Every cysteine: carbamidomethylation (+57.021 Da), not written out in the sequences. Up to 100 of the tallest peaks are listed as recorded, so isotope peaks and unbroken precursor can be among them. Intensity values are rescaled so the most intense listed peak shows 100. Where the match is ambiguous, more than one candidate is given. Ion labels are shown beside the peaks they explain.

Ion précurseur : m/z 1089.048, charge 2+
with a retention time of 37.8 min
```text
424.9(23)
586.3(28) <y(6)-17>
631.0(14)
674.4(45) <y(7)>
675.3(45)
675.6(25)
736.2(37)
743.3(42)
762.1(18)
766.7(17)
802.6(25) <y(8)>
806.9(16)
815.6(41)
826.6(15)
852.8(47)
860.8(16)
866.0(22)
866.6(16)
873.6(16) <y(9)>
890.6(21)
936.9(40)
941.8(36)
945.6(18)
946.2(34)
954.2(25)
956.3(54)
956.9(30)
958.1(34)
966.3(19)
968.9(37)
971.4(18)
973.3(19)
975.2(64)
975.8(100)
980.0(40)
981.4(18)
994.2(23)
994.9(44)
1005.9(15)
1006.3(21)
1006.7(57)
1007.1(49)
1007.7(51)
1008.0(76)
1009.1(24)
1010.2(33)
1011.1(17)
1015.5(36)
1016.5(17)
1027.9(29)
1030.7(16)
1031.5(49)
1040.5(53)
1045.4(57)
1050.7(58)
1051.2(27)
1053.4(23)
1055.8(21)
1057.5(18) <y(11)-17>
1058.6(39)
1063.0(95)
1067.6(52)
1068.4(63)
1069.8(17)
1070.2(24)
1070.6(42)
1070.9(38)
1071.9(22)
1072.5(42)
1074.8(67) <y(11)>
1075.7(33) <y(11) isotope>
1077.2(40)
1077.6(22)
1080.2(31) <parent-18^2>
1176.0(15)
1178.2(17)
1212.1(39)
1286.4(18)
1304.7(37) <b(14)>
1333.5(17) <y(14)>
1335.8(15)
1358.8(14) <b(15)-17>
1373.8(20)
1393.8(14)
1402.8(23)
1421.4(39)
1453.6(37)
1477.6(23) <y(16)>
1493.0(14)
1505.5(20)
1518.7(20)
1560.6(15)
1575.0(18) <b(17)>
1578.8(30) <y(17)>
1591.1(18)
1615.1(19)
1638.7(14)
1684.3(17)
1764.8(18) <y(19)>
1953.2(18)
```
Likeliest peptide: AVIESVTGSSATSNAQAGGNSIR (prob. 0.90)
Chemical formula: C87H149N29O36; Share of listed intensity explained: 14%; Cleavages seen: 9 of 22; Measured neutral mass: 2176.081 Da

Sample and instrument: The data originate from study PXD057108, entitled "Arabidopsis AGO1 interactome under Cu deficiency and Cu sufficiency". The sample derives from Arabidopsis thaliana. The sample: strain: Col-0; material: seedlings; time: 12 days growth; extract: Strep-Tactin affinity purification of TST-AGO1 complexes. Protein digestion was performed with trypsin. MS/MS on Orbitrap Fusion, fragmentation by CID. Expect fragment mass errors of up to 0.5 m/z.